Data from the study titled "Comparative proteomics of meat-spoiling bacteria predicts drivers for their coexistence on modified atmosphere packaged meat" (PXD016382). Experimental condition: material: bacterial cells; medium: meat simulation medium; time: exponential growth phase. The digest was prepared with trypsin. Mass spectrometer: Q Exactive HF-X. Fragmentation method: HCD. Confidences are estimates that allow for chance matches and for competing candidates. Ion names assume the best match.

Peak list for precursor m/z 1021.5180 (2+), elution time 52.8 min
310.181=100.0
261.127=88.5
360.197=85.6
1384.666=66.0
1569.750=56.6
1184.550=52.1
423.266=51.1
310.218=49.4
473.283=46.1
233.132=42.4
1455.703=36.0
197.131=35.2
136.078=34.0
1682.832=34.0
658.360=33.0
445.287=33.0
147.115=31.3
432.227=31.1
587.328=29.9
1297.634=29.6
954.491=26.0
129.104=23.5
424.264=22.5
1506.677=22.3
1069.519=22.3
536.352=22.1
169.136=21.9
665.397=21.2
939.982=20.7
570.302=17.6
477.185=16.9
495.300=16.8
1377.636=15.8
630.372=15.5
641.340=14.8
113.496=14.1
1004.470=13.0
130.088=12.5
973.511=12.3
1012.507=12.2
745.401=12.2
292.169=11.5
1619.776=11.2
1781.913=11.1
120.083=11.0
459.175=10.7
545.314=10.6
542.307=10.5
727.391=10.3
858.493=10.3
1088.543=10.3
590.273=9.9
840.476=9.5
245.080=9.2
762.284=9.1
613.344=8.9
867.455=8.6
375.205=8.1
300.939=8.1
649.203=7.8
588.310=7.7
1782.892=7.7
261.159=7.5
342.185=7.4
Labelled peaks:
y1 +K: 147.115
y2 +Y: 310.181
y3 +I: 423.266
y4 +I: 536.352
y5 +E: 665.397
y7 +SD: 867.455
y8 +S: 954.491
y9 +D: 1069.519
y10 +D: 1184.550
y11 +I: 1297.634
y12 +S: 1384.666
y13 +A: 1455.703
y14 +N: 1569.750
y15 +L: 1682.832
y16 +V: 1781.913
y17 2+ +P: 939.982
b2 +YP: 261.127
b3 +V: 360.197
b4 +L: 473.283
b5 +N: 587.328
b6 +A: 658.360
b7 +S: 745.401
b9 +ID: 973.511
b10 +D: 1088.543
b13 +SSD: 1377.636
b14 +E: 1506.677
b15 +I: 1619.776
y1-H2O: 129.104
y1-NH3: 130.088
y2-H2O: 292.169
b3-H2O: 342.185
b5-NH3: 570.302
b6-NH3: 641.340
b7-H2O: 727.391
b8-H2O: 840.476
a2: 233.132
a4: 445.287
a6: 630.372
parent-H2O 2+: 1012.507
int. PV-CO: 169.136
int. PV: 197.131
int. DE: 245.080
int. PVL: 310.218
int. PVLN: 424.264
int. PVLNA: 495.300
Y immonium: 136.078
Proposed peptide: YPVLNASIDDSSDEIIYK
Estimated probability: 99%
Formula: C91H140N20O33 | Monoisotopic mass: 2040.9892 Da | Order taken from the database: S12-D13